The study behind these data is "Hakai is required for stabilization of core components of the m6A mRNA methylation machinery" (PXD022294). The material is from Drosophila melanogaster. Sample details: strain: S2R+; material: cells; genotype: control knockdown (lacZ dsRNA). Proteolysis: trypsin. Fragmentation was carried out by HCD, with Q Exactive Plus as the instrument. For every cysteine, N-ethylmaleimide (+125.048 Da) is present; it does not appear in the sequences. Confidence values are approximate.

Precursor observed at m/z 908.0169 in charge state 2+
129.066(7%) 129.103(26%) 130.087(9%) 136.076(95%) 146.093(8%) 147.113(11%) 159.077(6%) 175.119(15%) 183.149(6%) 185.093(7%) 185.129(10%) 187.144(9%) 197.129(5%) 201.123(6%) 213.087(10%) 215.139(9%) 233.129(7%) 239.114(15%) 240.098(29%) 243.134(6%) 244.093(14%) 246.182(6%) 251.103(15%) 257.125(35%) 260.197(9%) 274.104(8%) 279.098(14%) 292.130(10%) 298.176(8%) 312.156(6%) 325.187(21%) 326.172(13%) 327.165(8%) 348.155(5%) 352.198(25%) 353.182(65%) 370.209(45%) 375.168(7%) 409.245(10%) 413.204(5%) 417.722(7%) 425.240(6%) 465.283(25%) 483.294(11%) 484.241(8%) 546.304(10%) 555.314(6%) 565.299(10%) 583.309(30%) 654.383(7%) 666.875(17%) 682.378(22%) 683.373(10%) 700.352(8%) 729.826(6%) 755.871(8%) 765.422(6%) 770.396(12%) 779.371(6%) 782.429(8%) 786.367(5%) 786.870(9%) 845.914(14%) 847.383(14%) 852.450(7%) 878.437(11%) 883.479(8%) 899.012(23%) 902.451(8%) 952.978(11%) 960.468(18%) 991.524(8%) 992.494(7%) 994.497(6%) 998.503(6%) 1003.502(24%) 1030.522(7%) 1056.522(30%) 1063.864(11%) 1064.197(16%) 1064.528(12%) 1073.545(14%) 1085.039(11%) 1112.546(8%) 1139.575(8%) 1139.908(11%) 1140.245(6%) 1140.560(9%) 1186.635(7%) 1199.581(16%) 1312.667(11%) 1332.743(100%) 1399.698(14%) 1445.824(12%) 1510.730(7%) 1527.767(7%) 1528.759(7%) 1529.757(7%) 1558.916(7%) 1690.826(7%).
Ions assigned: 147.113 y1, 260.197 y2, 1332.743 y11, 666.875 y11(2+), 1445.824 y12, 1558.916 y13, 257.125 b2, 370.209 b3, 483.294 b4, 129.103 y1-H2O, 130.087 y1-NH3, 239.114 b2-H2O, 240.098 b2-NH3, 352.198 b3-H2O, 353.182 b3-NH3, 465.283 b4-H2O, 899.012 p-H2O(2+), 375.168 int(PYN), 136.076 imm. Y
Shortlist:
1) QQLLPYNTELEIILK (0.90)
Modifications: none; Calculated mass: 1814.0190 Da; Cleavages seen: 5 of 14; Precursor neutral mass: 1814.019 Da; Residues the ladder does not order: P5-I13